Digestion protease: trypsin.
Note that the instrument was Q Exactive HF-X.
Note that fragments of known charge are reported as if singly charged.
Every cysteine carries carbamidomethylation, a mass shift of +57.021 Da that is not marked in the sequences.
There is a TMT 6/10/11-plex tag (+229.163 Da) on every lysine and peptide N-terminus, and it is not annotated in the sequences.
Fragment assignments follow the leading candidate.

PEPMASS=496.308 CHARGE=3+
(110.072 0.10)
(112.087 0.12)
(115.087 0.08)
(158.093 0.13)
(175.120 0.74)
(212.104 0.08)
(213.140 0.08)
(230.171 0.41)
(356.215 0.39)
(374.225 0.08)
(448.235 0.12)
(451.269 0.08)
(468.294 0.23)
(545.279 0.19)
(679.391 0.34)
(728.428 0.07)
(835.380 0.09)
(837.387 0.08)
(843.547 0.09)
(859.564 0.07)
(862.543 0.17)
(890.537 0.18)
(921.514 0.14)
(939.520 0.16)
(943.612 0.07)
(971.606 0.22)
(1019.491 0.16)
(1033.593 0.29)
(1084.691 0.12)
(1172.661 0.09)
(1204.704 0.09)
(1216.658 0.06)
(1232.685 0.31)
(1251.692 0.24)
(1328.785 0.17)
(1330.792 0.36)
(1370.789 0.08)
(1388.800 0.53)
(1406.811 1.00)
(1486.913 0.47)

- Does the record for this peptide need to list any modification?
  Negative.

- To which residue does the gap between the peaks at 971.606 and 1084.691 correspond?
  The step is 113.085; leucine or isoleucine (L/I) has residue mass 113.084 and matches it.

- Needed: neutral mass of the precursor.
  1485.902 Da, obtained as 3 × (m/z − 1.00728).

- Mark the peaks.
  175.120 is y1 +R, 843.547 is b3 +QKQ, 971.606 is b4 +Q, 1084.691 is b5 +L, 158.093 is y1-NH3, 943.612 is a4, 1486.913 is precursor, 112.087 is imm(R-NH3), 230.171 is cleaved tag

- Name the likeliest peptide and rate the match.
  QKQQLVER
Confidence: firm

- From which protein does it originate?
  Myocardin-related transcription factor A (MRTFA, Q969V6), residues 543 to 550.